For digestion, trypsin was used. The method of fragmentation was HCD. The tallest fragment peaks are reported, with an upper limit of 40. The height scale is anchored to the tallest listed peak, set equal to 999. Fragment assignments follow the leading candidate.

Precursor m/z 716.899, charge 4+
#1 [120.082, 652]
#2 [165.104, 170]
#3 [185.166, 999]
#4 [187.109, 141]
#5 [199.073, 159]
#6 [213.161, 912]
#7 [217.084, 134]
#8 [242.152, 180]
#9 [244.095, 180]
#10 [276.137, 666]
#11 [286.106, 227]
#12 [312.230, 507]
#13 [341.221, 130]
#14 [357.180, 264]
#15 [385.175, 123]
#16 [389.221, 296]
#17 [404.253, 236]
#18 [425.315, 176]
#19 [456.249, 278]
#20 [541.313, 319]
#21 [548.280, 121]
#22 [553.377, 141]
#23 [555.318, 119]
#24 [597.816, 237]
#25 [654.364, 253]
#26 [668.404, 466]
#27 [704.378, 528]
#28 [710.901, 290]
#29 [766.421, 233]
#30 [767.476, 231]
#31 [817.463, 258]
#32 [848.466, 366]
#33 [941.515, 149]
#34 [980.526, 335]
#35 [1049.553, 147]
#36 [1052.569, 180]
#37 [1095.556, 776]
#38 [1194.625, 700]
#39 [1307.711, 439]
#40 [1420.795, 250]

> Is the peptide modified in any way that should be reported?
None.

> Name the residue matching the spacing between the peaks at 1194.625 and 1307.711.
Spacing 113.086 -> leucine or isoleucine (L/I), residue mass 113.084.

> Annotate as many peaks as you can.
{"404.25": "y4", "541.31": "y5", "704.38": "y6", "817.46": "y7", "980.53": "y8", "1095.56": "y9", "548.28": "y9^2+", "1194.63": "y10", "597.82": "y10^2+", "1307.71": "y11", "654.36": "y11^2+", "1420.80": "y12", "710.90": "y12^2+", "848.47": "y14^2+", "941.52": "y16^2+", "1049.55": "y18^2+", "213.16": "b2", "312.23": "b3", "425.32": "b4", "553.38": "b5", "668.40": "b6", "767.48": "b7", "766.42": "y13-NH3^2+", "1052.57": "b10-H2O", "185.17": "a2", "187.11": "internal VS", "199.07": "internal SE-H2O", "217.08": "internal SE", "242.15": "internal LQ", "244.10": "internal QD", "276.14": "internal FQ", "341.22": "internal VLQ", "357.18": "internal LQD", "389.22": "internal FQL", "456.25": "internal VLQD", "120.08": "immonium F"}

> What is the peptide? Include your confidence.
VIVLQDVSESVFQLLVDYIYHGTVK
Reliability: 0.99

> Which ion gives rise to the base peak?
Peak m/z 185.166 -> a2: the first 2 residues (VI), charge 1+, minus CO.

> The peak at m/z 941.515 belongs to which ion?
m/z 941.515 is y16^2+: the last 16 residues (SVFQLLVDYIYHGTVK), charge 2+.

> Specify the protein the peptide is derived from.
Kelch repeat and BTB domain-containing protein 4 (KBTBD4, Q9NVX7), residues 101 to 125.